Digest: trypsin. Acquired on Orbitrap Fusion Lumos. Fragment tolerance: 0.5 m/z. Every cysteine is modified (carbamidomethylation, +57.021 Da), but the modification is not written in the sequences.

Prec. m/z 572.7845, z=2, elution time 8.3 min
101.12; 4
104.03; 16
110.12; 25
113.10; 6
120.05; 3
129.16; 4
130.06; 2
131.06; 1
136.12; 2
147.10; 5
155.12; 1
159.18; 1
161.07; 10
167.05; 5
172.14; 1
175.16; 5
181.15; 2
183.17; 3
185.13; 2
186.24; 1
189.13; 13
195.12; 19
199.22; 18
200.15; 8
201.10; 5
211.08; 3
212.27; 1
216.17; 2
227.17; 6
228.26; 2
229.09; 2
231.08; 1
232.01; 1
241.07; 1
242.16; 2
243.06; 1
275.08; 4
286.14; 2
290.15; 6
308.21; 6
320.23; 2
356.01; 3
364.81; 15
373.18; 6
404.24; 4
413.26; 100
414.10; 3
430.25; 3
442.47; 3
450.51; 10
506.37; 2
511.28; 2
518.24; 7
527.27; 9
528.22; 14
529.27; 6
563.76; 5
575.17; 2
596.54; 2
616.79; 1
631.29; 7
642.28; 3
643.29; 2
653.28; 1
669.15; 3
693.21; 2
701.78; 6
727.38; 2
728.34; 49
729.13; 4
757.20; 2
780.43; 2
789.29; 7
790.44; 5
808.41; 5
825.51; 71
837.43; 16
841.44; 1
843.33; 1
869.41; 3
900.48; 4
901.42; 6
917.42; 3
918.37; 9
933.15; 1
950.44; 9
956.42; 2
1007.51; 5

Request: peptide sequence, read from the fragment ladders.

Neutral precursor mass: 1143.554 Da, from m/z 572.7845 at charge 2+.

Here is the y series, read from the C-terminus and starting from water plus a proton (19.018):
y1 175.16: +156.14 = R
y3 404.24: +229.08 = a mass that would fit D + N, or K/Q + T
y4 518.24: +114.00 = N
y5 631.29: +113.05 = L/I
y6 728.34: +97.05 = P
y7 825.51: +97.17 = P
y8 956.42: +130.91 = M
From the end of the y ladder to the whole peptide (MH+): 188.14 = a mass that would fit G + M, or S + T

That gives <gap 188.14>MPPLN<gap 229.08>R; these steps do not settle the rest. Leu and Ile weigh the same, so both are written L.

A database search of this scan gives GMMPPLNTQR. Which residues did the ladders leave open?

GM weighs 188.062, for the gap of 188.14.
TQ weighs 229.106, for the gap of 229.08.
Calculated mass 1143.553 Da; observed 1143.554 Da.

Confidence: 99%
Explained peaks:
y1	175.16
y3	404.24
y4	518.24
y5	631.29
y6	728.34
y6++	364.81
y7	825.51
y7++	413.26
y8	956.42
b2	189.13
y2-NH3	286.14
y7-NH3	808.41
a2	161.07
parent-H2O++	563.76
immonium M	104.03